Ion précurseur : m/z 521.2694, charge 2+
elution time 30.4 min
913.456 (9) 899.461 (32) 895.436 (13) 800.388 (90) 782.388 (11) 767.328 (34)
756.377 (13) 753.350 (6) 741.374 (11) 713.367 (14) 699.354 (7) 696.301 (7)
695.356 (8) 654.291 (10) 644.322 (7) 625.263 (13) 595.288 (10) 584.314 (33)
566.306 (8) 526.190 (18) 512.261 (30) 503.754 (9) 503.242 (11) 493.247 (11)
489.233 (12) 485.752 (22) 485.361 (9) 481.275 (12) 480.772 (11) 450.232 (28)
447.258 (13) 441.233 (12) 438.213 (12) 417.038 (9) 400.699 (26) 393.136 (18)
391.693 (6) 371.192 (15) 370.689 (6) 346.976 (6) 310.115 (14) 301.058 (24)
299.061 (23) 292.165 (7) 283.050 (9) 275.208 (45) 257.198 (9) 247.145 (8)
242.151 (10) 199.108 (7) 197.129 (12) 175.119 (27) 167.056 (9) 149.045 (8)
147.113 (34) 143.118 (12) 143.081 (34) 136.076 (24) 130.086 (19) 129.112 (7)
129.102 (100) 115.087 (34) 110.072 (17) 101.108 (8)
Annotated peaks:
y(1)-H2O 129.102
y(7) 800.388
y(2) 275.208
y(1) 147.113
b(8) 767.328
b(2) 143.081
a(2) 115.087
y(5) 584.314
y(8) 899.461
p-H2O++ 512.261
y(8)++ 450.232
y(7)++ 400.699
y(9)++ 485.752
y(1)-NH3 130.086
Imm-H 110.072
internal HGD 310.115
y(6) 713.367
y(4) 447.258
b(9) 895.436
internal HGDK 438.213
y(8)-H2O++ 441.233
y(7)-H2O 782.388
b(3) 242.151
b(6) 595.288
y(2)-H2O 257.198
y(6)-H2O 695.356
Imm-K 101.108
y(5)-H2O 566.306
y(7)-H2O++ 391.693
Peptide: AAVSEHGDKK
Match probability: 0.99
Molecular formula: C43H72N14O16; Calculated mass: 1040.5251 Da; Precursor mass error: -0.8 ppm; Matched intensity: 64%; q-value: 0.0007; Source protein: Sodium/potassium-transporting ATPase subunit alpha-1 (Atp1a1, Q8VDN2); Position in protein: 13-22; Species: Mus musculus; Measured neutral mass: 1040.524 Da; Order taken from the database: G7-D8

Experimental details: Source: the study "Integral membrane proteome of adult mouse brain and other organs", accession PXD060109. organism=Mus musculus. Sample details: genotype: wild type; material: kidney; extract: integral membrane fraction (carbonate-extracted); time: adult. The protease used was trypsin.